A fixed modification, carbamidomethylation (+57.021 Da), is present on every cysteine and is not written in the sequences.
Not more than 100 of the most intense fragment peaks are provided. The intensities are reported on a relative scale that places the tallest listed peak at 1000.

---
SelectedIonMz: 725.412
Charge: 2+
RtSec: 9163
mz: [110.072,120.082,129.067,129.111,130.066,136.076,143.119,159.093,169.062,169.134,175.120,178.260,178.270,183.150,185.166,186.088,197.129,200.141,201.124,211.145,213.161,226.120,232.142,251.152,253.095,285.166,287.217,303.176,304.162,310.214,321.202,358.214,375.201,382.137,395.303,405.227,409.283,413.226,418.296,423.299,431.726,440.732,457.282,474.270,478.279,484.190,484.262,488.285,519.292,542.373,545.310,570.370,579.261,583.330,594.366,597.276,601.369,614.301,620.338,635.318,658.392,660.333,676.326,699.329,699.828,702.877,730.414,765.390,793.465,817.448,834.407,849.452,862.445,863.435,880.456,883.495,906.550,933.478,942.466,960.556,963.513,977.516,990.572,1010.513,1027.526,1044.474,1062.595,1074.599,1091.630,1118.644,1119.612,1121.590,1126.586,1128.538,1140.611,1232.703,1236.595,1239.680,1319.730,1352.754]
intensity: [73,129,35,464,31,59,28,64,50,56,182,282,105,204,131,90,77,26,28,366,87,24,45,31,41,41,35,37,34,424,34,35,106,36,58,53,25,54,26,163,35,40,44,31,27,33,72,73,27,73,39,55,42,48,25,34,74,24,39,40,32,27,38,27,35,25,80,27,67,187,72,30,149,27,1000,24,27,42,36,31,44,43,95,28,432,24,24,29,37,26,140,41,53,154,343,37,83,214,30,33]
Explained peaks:
175.120 y1+ +R
880.456 y8+
440.732 y8++
1027.526 y9+ +F
1140.611 y10+ +L
1239.680 y11+ +V
620.338 y11++
1352.754 y12+ +L
211.145 b2+ +PL
310.214 b3+ +V
423.299 b4+ +L
570.370 b5+ +F
765.390 y7-H2O+
862.445 y8-H2O+
863.435 y8-NH3+
431.726 y8-H2O++
183.150 a2+
395.303 a4+
542.373 a5+
185.166 LV-CO internal
213.161 LV internal
358.214 LFP internal
457.282 VLFP internal
120.082 Imm-F
136.076 Imm-Y
Top candidate: PLVLFPATSVYSR (0.99)
Mods: none
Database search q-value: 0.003
Precursor neutral mass: 1448.809 Da

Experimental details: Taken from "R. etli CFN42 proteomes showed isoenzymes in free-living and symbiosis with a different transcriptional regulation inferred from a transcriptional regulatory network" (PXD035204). The sample comes from Rhizobium etli CFN 42. Sample conditions: strain: CFN42; material: bacteroids from root nodules; setting: symbiosis with Phaseolus vulgaris; time: 18 days post-inoculation. Cleaved with trypsin. MS instrument: LTQ | fragmentation: HCD.